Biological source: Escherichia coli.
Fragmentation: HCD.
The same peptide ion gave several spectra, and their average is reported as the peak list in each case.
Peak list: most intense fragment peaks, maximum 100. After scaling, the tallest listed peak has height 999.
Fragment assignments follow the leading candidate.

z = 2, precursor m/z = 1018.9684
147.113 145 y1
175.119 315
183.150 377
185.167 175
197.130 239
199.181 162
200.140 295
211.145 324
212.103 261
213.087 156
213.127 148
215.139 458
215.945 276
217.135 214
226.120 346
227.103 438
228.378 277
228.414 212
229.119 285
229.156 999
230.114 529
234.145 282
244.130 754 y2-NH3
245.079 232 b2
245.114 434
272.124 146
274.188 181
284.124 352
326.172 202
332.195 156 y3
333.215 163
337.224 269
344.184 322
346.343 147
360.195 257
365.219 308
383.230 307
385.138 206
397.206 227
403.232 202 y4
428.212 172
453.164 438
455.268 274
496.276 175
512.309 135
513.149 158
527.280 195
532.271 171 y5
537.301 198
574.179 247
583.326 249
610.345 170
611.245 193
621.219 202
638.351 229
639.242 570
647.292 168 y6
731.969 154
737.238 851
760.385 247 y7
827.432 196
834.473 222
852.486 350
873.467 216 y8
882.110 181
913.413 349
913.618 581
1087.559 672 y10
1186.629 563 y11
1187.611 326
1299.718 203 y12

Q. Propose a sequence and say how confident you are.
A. {"DED(+43.99)GNYLVDVILDEAANK": 0.99}

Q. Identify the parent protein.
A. 6-phosphogluconate dehydrogenase, decarboxylating (gnd, P00350), residues 243 to 260.

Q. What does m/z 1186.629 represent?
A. m/z 1186.629 represents y11, namely the last 11 residues (VDVILDEAANK), charge 1+.